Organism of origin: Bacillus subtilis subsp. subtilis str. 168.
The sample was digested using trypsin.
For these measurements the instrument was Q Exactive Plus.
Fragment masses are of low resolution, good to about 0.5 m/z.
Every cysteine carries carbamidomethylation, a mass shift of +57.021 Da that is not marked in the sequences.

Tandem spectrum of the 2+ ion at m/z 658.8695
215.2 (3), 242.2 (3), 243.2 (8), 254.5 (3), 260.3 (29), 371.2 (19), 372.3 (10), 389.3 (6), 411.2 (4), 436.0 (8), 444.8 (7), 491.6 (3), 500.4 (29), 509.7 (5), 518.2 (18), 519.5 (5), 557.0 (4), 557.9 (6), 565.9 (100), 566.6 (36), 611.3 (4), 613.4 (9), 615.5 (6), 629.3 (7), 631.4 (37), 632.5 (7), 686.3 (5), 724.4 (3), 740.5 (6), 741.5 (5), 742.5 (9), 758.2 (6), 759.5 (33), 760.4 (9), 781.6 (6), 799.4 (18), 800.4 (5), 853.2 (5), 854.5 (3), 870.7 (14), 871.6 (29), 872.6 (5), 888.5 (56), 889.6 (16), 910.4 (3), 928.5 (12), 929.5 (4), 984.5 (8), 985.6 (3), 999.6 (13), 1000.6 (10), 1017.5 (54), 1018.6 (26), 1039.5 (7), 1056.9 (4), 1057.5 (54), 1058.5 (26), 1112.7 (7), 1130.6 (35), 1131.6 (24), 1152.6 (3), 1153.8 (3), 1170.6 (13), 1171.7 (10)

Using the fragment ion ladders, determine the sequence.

Since the precursor at m/z 658.8695 has charge 2+, its neutral mass is 1315.724 Da.

y series, read from the C-terminus, starting from water plus a proton (19.018):
y2 260.3: +241.3 = a gap consistent with K/Q + L/I
y3 389.3: +129.0 = E
y4 518.2: +128.9 = E
y5 631.4: +113.2 = L/I
y6 759.5: +128.1 = K/Q
y7 888.5: +129.0 = E
y8 1017.5: +129.0 = E
y9 1130.6: +113.1 = L/I
Between the last y ion and the whole peptide (MH+): 186.1 = a gap consistent with W, or A + D, or E + G, or S + V

b series from the N-terminal end, starting value H+ (1.007):
b? 686.3: +685.3 = a gap, not read here
b? 799.4: +113.1 = L/I
b? 928.5: +129.1 = E
b? 1057.5: +129.0 = E
b? 1170.6: +113.1 = L/I
Subtracting water and the last b ion from MH+: 128.1 = K/Q

Sequence with mass gaps: [186.1 Da]LEE(K/Q)LEEL(K/Q). Each L may be isoleucine.

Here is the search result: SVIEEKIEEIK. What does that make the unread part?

Gap 186.1 -> SV (186.100)
The whole peptide comes to 1315.723 Da, against 1315.724 measured.

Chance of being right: 0.99
Ion assignments: 242.2 = y_2-H2O+, 243.2 = y_2-NH3+, 260.3 = y_2+, 371.2 = y_3-H2O+ or y_6-H2O++, 389.3 = y_3+, 411.2 = b_4-H2O+, 444.8 = y_7++, 500.4 = y_8-H2O++, 518.2 = y_4+, 565.9 = y_9++, 615.5 = y_10++, 631.4 = y_5+, 632.5 = y_5+ iso1, 686.3 = b_6+, 742.5 = y_6-NH3+, 759.5 = y_6+, 760.4 = y_6+ iso1, 799.4 = b_7+, 800.4 = b_7+ iso1, 888.5 = y_7+, 889.6 = y_7+ iso1, 910.4 = b_8-H2O+, 928.5 = b_8+, 929.5 = b_8+ iso1, 999.6 = y_8-H2O+, 1000.6 = y_8-H2O+ iso1, 1017.5 = y_8+, 1018.6 = y_8+ iso1, 1039.5 = b_9-H2O+, 1057.5 = b_9+, 1058.5 = b_9+ iso1, 1112.7 = y_9-H2O+, 1130.6 = y_9+, 1131.6 = y_9+ iso1, 1152.6 = b_10-H2O+, 1170.6 = b_10+, 1171.7 = b_10+ iso1